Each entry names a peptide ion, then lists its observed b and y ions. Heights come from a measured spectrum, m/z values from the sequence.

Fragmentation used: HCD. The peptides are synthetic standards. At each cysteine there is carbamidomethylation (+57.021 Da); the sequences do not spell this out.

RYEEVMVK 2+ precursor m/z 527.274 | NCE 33
808.37;100 <b(6)>
677.33;68 <b(5)>
147.11;56 <y(1)>
907.43;37 <b(7)>
578.26;31 <b(4)>
246.18;29 <y(2)>
377.22;7 <y(3)>
476.29;5 <y(4)>
449.21;4 <b(3)>
339.17;2 <b(5)^2>
897.44;2 <y(7)>
605.33;1 <y(5)>

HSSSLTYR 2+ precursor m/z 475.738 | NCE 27
813.41;100 <y(7)>
726.38;67 <y(6)>
225.10;49 <b(2)>
639.35;9 <y(5)>
175.12;8 <y(1)>
439.23;4 <y(3)>
552.31;3 <y(4)>
312.13;2 <b(3)>
512.25;2 <b(5)>
613.29;2 <b(6)>
776.36;2 <b(7)>
338.18;1 <y(2)>
399.16;1 <b(4)>

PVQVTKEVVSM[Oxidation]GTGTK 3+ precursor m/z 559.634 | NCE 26
740.89;100 <y(14)^2>
697.32;39 <y(7)>
197.13;31 <b(2)>
790.42;30 <y(15)^2>
676.86;25 <y(13)^2>
796.39;25 <y(8)>
325.19;19 <b(3)>
441.26;15 <b(8)^2>
627.32;14 <y(12)^2>
490.79;9 <b(9)^2>
881.51;9 <b(8)>
424.26;8 <b(4)>
895.46;8 <y(9)>
463.25;7 <y(5)>
391.72;6 <b(7)^2>
398.70;6 <y(8)^2>
525.30;6 <b(5)>
610.29;6 <y(6)>
782.44;6 <b(7)>
1024.50;6 <y(10)>
147.11;4 <y(1)>
349.16;4 <y(7)^2>
653.40;4 <b(6)>
305.18;3 <y(3)>
576.80;3 <y(11)^2>
980.58;2 <b(9)>
406.23;1 <y(4)>
448.23;1 <y(9)^2>
765.90;1 <b(15)^2>

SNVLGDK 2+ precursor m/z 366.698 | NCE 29
319.16;100 <y(3)>
202.08;79 <b(2)>
432.25;69 <y(4)>
147.11;47 <y(1)>
531.31;39 <y(5)>
262.14;26 <y(2)>
301.15;15 <b(3)>
645.36;6 <y(6)>

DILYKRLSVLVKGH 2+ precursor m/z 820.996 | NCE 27
156.08;100 <y(1)>
213.10;67 <y(2)>
743.46;67 <b(13)^2>
341.19;42 <y(3)>
714.95;25 <b(12)^2>
763.48;25 <y(13)^2>
1300.80;25 <b(11)>
1428.89;17 <b(12)>
440.26;8 <y(4)>
1201.73;8 <b(10)>
1485.92;8 <b(13)>